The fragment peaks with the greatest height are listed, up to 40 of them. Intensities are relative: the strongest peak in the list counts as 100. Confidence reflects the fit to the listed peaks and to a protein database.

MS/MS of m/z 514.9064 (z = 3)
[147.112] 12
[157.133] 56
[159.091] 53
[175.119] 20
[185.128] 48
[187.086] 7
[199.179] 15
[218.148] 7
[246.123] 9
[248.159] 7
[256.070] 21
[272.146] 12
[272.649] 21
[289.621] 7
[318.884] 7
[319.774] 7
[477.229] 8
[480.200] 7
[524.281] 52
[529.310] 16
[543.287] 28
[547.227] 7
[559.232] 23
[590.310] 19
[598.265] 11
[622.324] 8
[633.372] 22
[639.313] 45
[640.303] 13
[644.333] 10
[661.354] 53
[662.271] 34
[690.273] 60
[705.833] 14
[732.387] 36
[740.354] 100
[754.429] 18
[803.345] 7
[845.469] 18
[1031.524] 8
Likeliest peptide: SR[Deamidated]PGC[Carbamidomethyl]MITDTTFR
Confidence: 25%
Peak identities:
- y1, 175.12
- y4, 524.28
- b5, 559.23
- y5, 639.31
- b6, 690.27
- y6, 740.35
- b7, 803.35

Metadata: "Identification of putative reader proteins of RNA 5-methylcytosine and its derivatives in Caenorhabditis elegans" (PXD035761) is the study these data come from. Sample: Caenorhabditis elegans. The sample: material: whole worm lysate, RNA bait pulldown; time: gravid adult; medium: NGM plates with E. coli HB101. Proteins were digested with trypsin. Analysis was carried out on Q Exactive. Where isotope peaks gave a fragment's charge, it was converted to its singly charged m/z.